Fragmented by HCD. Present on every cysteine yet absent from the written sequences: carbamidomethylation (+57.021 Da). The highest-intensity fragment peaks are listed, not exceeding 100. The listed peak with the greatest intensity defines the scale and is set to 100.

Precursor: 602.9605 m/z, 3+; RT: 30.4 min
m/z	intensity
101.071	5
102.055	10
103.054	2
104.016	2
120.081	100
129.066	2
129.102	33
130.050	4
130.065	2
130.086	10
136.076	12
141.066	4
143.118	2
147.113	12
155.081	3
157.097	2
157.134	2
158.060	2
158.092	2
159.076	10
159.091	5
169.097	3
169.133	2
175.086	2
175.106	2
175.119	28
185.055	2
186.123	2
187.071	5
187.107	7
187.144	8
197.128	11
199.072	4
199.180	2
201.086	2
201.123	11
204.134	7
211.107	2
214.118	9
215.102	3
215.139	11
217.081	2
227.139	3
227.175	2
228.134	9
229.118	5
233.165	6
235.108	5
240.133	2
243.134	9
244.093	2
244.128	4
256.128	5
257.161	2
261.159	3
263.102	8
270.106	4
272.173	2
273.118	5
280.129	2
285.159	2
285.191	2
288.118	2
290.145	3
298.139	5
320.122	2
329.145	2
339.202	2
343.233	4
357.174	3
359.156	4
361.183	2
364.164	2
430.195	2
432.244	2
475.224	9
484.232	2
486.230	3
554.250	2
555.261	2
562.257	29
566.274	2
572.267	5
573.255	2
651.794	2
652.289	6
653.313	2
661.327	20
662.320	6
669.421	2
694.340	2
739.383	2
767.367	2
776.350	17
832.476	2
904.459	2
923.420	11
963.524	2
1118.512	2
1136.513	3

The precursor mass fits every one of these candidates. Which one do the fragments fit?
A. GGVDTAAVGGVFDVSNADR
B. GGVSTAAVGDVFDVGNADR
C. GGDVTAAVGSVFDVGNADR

Pick A, GGVDTAAVGGVFDVSNADR.

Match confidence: 99%
Explained peaks:
120.08,immonium F
129.10,int GV-CO
157.10,int GV
158.09,y1-NH3+
159.08,int AD-CO
169.10,int VS-H2O
175.12,y1+
186.12,a3+
187.07,int AD
187.11,int VS
199.07,int DT-H2O
214.12,b3+
215.10,int VD
217.08,int DT
228.13,int AVG
235.11,int FD-CO
244.13,int TAA
263.10,int FD
270.11,int DTA-H2O
273.12,y2-NH3+
288.12,int DTA
290.15,y2+
329.15,b4+
359.16,int DTAA
361.18,y3+
430.20,b5+
475.22,y4+
554.25,b7-H2O+
562.26,y5+
572.27,b7+
661.33,y6+
767.37,b10-H2O+
776.35,y7+
923.42,y8+
1118.51,y11-H2O+